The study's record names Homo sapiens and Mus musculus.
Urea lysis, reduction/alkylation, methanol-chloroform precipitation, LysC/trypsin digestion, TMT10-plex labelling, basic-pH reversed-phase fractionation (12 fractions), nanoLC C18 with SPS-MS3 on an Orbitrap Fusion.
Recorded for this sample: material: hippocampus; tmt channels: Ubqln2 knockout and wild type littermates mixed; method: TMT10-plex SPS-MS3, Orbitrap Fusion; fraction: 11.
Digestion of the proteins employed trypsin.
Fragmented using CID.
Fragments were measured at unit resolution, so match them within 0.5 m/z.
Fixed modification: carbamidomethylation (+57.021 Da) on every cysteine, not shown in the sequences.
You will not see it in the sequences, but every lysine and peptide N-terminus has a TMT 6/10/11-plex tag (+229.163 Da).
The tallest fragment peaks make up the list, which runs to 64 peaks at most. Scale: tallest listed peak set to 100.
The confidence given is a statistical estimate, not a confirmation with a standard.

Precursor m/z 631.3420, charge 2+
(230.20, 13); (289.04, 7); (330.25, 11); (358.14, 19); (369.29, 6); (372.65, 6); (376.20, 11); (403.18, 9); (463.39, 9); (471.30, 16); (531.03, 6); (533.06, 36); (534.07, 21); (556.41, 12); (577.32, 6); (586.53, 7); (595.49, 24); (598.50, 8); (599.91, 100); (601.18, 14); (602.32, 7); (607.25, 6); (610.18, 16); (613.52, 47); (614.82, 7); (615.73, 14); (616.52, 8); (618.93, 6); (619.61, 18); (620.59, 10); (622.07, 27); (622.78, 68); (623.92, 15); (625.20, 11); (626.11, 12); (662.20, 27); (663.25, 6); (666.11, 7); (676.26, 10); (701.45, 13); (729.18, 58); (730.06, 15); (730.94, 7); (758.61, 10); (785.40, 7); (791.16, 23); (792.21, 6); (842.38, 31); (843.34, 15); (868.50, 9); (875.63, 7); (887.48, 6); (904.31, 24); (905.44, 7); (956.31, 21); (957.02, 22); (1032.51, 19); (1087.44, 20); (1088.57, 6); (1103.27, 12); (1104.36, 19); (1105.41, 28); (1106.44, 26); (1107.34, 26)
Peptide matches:
#1 QLEEINMR | very high, 99%
Formula: C50[13C]4H93N14[15N]O17S
Calculated mass: 1260.6699 Da
Precursor error: -0.4 ppm
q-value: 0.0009
Precursor neutral mass: 1260.669 Da
Order not shown by the fragments: none
Peak assignments: y4 533.06 | y5 662.20 | y6 791.16 | y7 904.31 | b1 358.14 | b2 471.30 | b3 599.91 | b4 729.18 | b5 842.38 | b6 956.31 | b7 1087.44 | y2-17 289.04 | a1 330.25 | precursor-18^2+ 622.07 | y5 isotope 663.25 | b4 isotope 730.06 | y6 isotope 792.21 | b5 isotope 843.34 | y7 isotope 905.44 | b7 isotope 1088.57